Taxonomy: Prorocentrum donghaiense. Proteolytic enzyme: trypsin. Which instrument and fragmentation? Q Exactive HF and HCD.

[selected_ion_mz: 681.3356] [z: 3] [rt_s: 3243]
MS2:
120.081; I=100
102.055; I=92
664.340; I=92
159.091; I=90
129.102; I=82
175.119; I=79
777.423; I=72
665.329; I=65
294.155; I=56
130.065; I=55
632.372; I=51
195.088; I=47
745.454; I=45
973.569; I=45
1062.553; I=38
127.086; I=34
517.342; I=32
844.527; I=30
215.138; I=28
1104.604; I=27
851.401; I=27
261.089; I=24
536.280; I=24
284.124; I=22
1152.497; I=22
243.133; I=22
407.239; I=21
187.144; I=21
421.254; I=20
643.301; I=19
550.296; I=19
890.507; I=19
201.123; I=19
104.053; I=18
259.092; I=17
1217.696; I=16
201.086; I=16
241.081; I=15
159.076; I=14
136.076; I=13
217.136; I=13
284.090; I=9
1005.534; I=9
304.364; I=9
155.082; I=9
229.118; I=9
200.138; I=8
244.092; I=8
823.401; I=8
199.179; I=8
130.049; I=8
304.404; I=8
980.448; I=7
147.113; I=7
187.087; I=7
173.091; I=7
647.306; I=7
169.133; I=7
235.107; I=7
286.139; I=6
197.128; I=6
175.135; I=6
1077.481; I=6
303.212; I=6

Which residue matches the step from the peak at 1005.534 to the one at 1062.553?
The distance between the peaks is 57.019, which fits the residue mass of glycine (G), 57.021.

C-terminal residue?
R (arginine).

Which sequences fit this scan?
{"GHVIEEWEGDLLNEFVR": "99%"}

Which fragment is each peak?
102.055 E immonium, 120.081 F immonium, 159.091 W immonium, 175.119 y1, 195.088 b2, 201.123 DL-28 internal, 215.138 IE-28 internal, 229.118 DL internal, 241.081 EE-18 internal, 243.133 IE internal, 244.092 NE internal, 259.092 EE internal, 286.139 GDL internal, 294.155 b3, 407.239 b4, 421.254 y3, 536.280 b5, 550.296 y4, 647.306 b6-18, 664.340 y5, 665.329 b6, 777.423 y6, 851.401 b7, 890.507 y7, 980.448 b8, 1005.534 y8, 1062.553 y9, 1152.497 b10

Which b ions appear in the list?
b2, b3, b4, b5, b6, b7, b8 and b10.

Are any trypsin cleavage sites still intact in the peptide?
None present.

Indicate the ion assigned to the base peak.
That peak, m/z 120.081, is F immonium: the immonium ion of phenylalanine.